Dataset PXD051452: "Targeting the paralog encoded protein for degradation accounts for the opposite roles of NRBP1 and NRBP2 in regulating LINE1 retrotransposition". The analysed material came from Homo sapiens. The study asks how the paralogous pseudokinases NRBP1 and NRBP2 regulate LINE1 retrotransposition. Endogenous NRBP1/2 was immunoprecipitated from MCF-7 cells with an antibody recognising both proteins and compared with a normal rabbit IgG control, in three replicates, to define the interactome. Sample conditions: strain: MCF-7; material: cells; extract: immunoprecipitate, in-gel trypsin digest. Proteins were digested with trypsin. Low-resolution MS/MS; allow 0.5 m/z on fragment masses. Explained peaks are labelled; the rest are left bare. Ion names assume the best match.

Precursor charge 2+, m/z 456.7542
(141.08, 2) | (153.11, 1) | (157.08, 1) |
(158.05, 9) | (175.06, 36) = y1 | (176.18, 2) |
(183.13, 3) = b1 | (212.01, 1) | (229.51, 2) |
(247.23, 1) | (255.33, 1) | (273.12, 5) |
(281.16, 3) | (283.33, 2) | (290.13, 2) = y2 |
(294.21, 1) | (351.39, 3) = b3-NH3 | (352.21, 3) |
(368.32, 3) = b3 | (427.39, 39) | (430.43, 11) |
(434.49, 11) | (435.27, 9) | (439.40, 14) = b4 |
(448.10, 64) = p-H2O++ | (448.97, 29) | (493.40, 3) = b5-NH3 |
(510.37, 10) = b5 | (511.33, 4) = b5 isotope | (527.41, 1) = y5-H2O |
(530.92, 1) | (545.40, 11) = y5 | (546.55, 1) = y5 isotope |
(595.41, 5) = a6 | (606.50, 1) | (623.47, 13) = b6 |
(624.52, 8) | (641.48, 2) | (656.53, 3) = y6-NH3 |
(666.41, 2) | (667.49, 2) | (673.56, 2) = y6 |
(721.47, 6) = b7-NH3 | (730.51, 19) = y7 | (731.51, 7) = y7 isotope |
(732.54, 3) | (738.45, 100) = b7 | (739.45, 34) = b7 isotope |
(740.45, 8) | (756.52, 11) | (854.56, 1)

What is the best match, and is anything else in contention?
(+26)-RGQAALDR
Reliability: good, 85%
Competing matches: none

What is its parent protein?
Large ribosomal subunit protein uL13 (RPL13A, P40429), residues 94 to 101.

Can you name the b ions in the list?
b1, b3, b4, b5, b6 and b7.

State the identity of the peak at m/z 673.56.
The peak at m/z 673.56 is the ion y6, which here means the last 6 residues (QAALDR), charge 1+.

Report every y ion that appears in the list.
y1, y2, y5, y6 and y7.